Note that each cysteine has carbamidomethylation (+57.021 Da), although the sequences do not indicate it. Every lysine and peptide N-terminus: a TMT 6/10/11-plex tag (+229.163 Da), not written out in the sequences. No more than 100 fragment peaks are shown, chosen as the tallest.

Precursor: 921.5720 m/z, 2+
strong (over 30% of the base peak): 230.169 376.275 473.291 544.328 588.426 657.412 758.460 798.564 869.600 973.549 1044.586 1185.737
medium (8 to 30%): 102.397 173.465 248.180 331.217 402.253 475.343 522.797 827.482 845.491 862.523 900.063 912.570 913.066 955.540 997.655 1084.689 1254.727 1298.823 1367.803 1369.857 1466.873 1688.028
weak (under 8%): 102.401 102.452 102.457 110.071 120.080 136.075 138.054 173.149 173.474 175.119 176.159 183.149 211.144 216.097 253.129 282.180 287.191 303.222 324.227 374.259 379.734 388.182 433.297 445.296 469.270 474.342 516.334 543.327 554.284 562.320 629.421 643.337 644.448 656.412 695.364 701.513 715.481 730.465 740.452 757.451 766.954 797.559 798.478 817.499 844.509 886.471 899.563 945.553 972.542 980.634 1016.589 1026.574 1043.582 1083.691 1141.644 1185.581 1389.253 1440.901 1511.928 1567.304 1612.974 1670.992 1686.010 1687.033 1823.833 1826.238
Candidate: TAAAITSQAPILVK (very high)
Modified residues: only the fixed ones
Mass error: -5.3 ppm
Share of listed intensity explained: 80%
Backbone bonds with an ion: 13 of 13
Source protein: FAD/NAD(P)-binding domain-containing protein (CTHT_0049480, G0SBA1)
Residues: 351-364
Taxon: Chaetomium thermophilum
Order not shown by the fragments: none
Identified fragments: y1+ at 376.275 | y2+ at 475.343 | y3+ at 588.426 | y4+ at 701.513 | y5+ at 798.564 | y6+ at 869.600 | y7+ at 997.655 | y8+ at 1084.689 | y9+ at 1185.737 | y10+ at 1298.823 | y11+ at 1369.857 | y12+ at 1440.901 | y13+ at 1511.928 | b1+ at 331.217 | b2+ at 402.253 | b3+ at 473.291 | b4+ at 544.328 | b5+ at 657.412 | b6+ at 758.460 | b7+ at 845.491 | b8+ at 973.549 | b9+ at 1044.586 | b10+ at 1141.644 | b11+ at 1254.727 | b12+ at 1367.803 | b13+ at 1466.873 | y7-NH3+ at 980.634 | b6-H2O+ at 740.452 | b7-H2O+ at 827.482 | b8-H2O+ at 955.540 | b9-H2O+ at 1026.574 | a1+ at 303.222 | a2+ at 374.259 | a3+ at 445.296 | a4+ at 516.334 | a5+ at 629.421 | a6+ at 730.465 | a7+ at 817.499 | a8+ at 945.553 | a9+ at 1016.589 | precursor-H2O++ at 912.570 | precursor-NH3++ at 913.066 | internal-PI-CO at 183.149 | internal-PI at 211.144 | internal-SQ at 216.097 | internal-API at 282.180 | internal-PIL at 324.227 | internal-TSQA at 388.182 | intact tag at 230.169

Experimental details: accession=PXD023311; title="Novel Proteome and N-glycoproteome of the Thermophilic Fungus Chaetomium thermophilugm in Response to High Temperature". This sample is of Thermochaetoides thermophila origin. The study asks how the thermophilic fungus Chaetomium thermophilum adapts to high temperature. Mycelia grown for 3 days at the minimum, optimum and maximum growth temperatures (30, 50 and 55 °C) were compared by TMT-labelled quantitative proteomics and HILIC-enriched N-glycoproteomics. Sample conditions: strain: CGMCC 3.17990; material: mycelium; medium: CCM medium; time: 3 days growth; temperature: 30, 50 and 55 °C mixed in one TMT set; fraction: 6. Digest: trypsin. For these measurements the instrument was Q Exactive Plus and fragmentation was done by HCD.